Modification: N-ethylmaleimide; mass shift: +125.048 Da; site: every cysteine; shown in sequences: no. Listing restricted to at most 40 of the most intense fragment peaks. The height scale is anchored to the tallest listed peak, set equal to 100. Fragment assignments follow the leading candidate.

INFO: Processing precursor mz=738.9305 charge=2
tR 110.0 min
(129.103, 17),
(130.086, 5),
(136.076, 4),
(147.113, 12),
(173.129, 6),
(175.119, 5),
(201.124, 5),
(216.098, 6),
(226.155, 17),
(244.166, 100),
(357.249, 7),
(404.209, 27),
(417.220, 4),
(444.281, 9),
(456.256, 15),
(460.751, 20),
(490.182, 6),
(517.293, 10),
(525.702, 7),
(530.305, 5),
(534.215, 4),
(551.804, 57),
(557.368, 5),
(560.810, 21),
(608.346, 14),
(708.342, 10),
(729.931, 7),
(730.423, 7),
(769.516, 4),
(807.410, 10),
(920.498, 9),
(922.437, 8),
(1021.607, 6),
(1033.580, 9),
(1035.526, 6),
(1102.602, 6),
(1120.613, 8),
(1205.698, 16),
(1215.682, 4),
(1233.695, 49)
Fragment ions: y1 = 147.113, y2 = 244.166, y3 = 357.249, y4 = 444.281, y5 = 557.368, y7 = 769.516, y9 = 1021.607, b4 = 456.256, b6 = 708.342, b7 = 807.410, b7^2+ = 404.209, b8 = 920.498, b8^2+ = 460.751, b9 = 1033.580, b9^2+ = 517.293, b10 = 1120.613, b10^2+ = 560.810, b11 = 1233.695, y1-H2O = 129.103, y1-NH3 = 130.086, y2-H2O = 226.155, b10-H2O = 1102.602, b10-H2O^2+ = 551.804, b11-H2O = 1215.682, b11-H2O^2+ = 608.346, a11 = 1205.698, prec-H2O^2+ = 729.931, prec-NH3^2+ = 730.423, internal-IS-CO = 173.129, internal-IS = 201.124
Top hit: LRADHDVIISLPK
Confidence: near certain, 99%
Lower-ranked matches: none close
Calculated mass: 1475.8460 Da
Error: +0.3 ppm
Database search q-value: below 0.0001
Taxon: Drosophila melanogaster

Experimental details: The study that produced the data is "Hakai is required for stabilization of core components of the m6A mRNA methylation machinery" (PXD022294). Source species: Drosophila melanogaster. Recorded for this sample: strain: S2R+; material: cells; genotype: control knockdown (lacZ dsRNA). The protease here was trypsin. Instrument and fragmentation method: Q Exactive Plus, HCD.